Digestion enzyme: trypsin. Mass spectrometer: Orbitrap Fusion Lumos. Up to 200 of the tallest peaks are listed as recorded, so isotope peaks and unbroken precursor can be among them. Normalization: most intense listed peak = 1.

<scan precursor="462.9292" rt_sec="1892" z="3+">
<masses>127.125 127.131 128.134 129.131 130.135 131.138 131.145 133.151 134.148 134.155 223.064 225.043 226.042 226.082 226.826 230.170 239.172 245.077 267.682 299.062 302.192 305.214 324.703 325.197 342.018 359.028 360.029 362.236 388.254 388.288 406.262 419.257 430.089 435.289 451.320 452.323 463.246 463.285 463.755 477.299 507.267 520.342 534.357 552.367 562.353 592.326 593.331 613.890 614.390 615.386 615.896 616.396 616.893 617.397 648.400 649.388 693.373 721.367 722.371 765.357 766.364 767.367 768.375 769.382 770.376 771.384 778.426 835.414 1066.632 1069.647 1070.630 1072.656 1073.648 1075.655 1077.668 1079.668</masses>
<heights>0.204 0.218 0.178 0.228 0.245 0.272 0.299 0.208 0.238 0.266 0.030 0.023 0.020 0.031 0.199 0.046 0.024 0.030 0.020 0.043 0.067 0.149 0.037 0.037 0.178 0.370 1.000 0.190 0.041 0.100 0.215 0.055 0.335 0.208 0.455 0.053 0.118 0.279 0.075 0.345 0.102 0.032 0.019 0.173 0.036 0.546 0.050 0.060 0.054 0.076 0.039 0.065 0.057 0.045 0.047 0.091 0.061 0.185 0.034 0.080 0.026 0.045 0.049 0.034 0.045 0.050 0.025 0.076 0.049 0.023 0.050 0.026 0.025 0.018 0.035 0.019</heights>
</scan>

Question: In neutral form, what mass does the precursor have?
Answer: Neutral mass = 3 × (m/z − 1.00728) = 1385.766 Da.

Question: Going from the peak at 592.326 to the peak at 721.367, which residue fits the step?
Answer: The two peaks differ by 129.041; this matches glutamate (E), residue mass 129.043.

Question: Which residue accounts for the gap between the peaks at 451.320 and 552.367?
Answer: The spacing of 101.047 matches threonine (T), whose residue mass is 101.048.

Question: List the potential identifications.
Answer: [TMTpro]-TADENTK[TMTpro]
Confidence: firm, 99%

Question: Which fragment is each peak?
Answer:
reporter: 127.13
reporter: 127.13
reporter: 128.13
reporter: 129.13
reporter: 130.14
reporter: 131.14
reporter: 131.15
reporter: 133.15
reporter: 134.15
reporter: 134.16
y_2-H2O++: 267.68
cleaved tag: 305.21
y_3-H2O++: 324.70
y_3-NH3++: 325.20
b_1: 406.26
y_1: 451.32
y_1 13C: 452.32
b_2: 477.30
y_2-H2O: 534.36
y_2: 552.37
b_3: 592.33
b_3 13C: 593.33
y_3-H2O: 648.40
y_3-NH3: 649.39
a_4: 693.37
b_4: 721.37
b_4 13C: 722.37
y_4-NH3: 778.43
b_5: 835.41

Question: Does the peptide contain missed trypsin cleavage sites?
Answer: None were missed.

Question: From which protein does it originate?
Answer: Putative phosphoenolpyruvate carboxylase (Bd1052, Q6MP17), residues 41 to 47.

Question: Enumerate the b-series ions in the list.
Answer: b1, b2, b3, b4 and b5.

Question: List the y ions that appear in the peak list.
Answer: y1 and y2.